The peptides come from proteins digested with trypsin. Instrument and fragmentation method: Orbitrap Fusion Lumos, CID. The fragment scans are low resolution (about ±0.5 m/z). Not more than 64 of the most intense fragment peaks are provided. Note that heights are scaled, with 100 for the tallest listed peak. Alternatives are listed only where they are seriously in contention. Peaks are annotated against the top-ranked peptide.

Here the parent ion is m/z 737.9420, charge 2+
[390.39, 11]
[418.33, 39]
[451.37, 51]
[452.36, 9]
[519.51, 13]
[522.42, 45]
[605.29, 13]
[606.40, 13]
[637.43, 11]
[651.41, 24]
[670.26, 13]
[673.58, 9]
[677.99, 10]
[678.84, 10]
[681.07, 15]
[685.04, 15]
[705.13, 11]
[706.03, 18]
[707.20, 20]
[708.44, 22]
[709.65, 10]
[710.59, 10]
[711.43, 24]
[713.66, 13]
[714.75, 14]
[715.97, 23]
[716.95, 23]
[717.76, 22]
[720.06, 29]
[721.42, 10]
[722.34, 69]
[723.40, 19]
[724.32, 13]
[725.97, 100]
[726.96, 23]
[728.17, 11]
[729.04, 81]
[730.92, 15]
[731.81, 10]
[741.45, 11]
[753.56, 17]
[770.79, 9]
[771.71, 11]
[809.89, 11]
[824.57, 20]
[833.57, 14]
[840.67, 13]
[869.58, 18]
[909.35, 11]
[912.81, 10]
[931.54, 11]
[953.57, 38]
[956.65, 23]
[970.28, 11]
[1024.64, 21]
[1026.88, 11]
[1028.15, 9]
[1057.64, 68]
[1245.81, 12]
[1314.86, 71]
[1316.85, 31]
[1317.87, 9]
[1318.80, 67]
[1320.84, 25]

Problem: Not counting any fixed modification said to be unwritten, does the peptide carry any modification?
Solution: Yes; a TMTpro tag on the N-terminus and a TMTpro tag on K8.

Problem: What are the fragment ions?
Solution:
| m/z | ion |
|---|---|
| 729.04 | parent-H2O++ |
| 722.34 | y4+ |
| 1057.64 | y7+ |
| 451.37 | y1+ |
| 522.42 | y2+ |
| 418.33 | b1+ |
| 953.57 | b6+ |
| 651.41 | y3+ |
| 956.65 | y6+ |
| 1024.64 | b7+ |
| 824.57 | b5+ |
| 723.40 | y4+ M+1 |
| 869.58 | y5+ |
| 753.56 | b4+ |
| 606.40 | b3+ |
| 519.51 | b2+ |
| 390.39 | a1+ |
| 452.36 | y1+ M+1 |

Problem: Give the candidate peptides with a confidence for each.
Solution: [+304.2071]-ITSFAEAK[+304.2071]
Posterior probability: 99%

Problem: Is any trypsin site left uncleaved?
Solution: Missed cleavages: none.

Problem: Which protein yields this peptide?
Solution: Serine/threonine-protein phosphatase 2B catalytic subunit 2 (Pp2B-14D, Q27889), residues 525 to 532; the same sequence is also encoded elsewhere (other genes: 1).